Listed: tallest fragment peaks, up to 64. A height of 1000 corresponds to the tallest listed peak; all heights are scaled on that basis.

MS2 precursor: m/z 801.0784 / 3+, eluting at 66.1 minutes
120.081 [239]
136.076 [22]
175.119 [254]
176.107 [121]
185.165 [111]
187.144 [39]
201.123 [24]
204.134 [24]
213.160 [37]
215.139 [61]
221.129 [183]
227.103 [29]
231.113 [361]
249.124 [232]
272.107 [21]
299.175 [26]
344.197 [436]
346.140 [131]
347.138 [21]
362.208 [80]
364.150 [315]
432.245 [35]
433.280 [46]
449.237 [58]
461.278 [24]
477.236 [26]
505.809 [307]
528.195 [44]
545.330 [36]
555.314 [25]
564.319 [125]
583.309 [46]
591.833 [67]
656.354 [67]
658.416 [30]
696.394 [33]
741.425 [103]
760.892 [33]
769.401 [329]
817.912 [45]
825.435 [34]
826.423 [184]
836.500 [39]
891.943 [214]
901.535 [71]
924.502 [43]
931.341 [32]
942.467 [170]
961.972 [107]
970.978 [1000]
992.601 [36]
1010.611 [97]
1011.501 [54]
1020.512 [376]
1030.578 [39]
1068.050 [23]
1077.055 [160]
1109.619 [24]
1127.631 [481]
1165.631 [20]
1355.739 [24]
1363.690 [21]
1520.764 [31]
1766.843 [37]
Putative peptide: FTLVGTMNPEEGDLRPQLLDR (99%)
Modified residues: none
Formula: C104H169N29O34S
Theoretical neutral mass: 2400.2107 Da
Precursor mass error: +1.1 ppm
Bonds covered: 12 of 20
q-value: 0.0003
Explained peaks: 970.978 -> y17++, 344.197 -> b3-H2O+, 1020.512 -> y18++, 231.113 -> b2-H2O+, 769.401 -> y13++, 505.809 -> y8++, 175.119 -> y1+, 120.081 -> imm F, 249.124 -> b2+, 891.943 -> y15++, 826.423 -> y14++, 221.129 -> a2+, 942.467 -> y16++, 1077.055 -> y19++, 185.165 -> internal LV-CO, 961.972 -> y17-H2O++, 741.425 -> y6+, 1010.611 -> y8+, 362.208 -> b3+, 591.833 -> y10++, 656.354 -> y11++, 215.139 -> internal TL, 1011.501 -> y18-H2O++, 433.280 -> a4+, 817.912 -> y14-NH3++, 528.195 -> internal PEEGD, 187.144 -> internal TL-CO, 213.160 -> internal LV, 992.601 -> y8-H2O+, 760.892 -> y13-NH3++, 1520.764 -> y13-NH3+, 227.103 -> internal PE, 461.278 -> b4+, 1068.050 -> y19-H2O++, 347.138 -> internal TMN, 1165.631 -> y10-NH3+

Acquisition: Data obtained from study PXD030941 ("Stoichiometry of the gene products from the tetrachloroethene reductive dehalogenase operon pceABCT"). Sample source (organism): Dehalobacter restrictus. The protease used was trypsin. Measured on Orbitrap Exploris 480 (HCD).